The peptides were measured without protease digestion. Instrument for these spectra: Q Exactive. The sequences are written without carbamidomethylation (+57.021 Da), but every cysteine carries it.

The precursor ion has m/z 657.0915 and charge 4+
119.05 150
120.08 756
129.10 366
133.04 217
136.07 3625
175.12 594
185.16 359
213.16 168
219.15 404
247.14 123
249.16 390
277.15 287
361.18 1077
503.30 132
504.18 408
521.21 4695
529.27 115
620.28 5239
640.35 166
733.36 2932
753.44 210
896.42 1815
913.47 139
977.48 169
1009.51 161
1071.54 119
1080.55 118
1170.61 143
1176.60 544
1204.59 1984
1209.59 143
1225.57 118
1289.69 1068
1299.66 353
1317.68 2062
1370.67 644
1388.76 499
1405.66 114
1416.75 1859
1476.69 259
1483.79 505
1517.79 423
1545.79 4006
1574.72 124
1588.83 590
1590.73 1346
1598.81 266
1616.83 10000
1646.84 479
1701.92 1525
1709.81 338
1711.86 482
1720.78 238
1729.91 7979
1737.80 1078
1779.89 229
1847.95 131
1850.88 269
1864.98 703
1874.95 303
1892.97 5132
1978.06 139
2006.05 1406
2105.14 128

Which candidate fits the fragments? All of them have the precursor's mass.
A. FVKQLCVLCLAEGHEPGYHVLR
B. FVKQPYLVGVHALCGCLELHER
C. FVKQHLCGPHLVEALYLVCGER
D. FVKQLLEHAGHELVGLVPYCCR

Best fit: C

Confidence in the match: firm
Peak identities:
120.08	imm F
133.04	imm C(cam)
136.07	imm Y
175.12	y1
185.16	internal LV-CO
213.16	internal LV
219.15	a2
247.14	b2
249.16	internal LY-CO
277.15	internal LY
361.18	y3
503.30	b4
504.18	y4-NH3
521.21	y4
620.28	y5
640.35	b5
733.36	y6
753.44	b6
896.42	y7
913.47	b7
1009.51	y8
1080.55	y9
1176.60	a10
1204.59	b10
1209.59	y10
1289.69	a11
1299.66	b11-H2O
1317.68	b11
1388.76	a12
1416.75	b12
1517.79	a13
1545.79	b13
1588.83	a14
1598.81	b14-H2O
1616.83	b14
1701.92	a15
1729.91	b15
1864.98	a16
1874.95	b16-H2O
1892.97	b16
1978.06	a17
2006.05	b17
2105.14	b18
Likely also present: KCNTATCATQRLANFLV/3 at m/z 656.66, with b12 1405.66, b13 1476.69, b14 1590.73, b15 1737.80, b16 1850.88